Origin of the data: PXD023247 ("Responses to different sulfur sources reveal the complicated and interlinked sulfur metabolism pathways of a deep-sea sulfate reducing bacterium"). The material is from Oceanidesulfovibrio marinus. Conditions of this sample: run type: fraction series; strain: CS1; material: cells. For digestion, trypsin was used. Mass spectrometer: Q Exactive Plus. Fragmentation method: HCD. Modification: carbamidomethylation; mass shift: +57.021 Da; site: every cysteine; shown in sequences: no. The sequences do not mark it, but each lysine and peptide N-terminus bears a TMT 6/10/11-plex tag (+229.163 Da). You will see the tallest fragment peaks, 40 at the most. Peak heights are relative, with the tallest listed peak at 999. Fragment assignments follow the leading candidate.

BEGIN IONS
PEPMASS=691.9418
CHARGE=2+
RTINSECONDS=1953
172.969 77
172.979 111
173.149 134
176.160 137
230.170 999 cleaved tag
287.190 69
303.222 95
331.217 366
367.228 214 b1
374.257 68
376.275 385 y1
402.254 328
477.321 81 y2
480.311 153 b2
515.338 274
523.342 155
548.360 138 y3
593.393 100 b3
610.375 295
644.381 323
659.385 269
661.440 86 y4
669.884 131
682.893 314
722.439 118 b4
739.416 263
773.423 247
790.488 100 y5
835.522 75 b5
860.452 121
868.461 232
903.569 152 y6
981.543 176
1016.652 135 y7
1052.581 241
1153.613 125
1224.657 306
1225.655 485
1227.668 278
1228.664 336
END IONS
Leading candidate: HLLEIATK
Match confidence: 99%
PTMs: only the fixed ones
Molecular formula: C58[13C]8H113N13[15N]2O16
Mass error: -0.6 ppm
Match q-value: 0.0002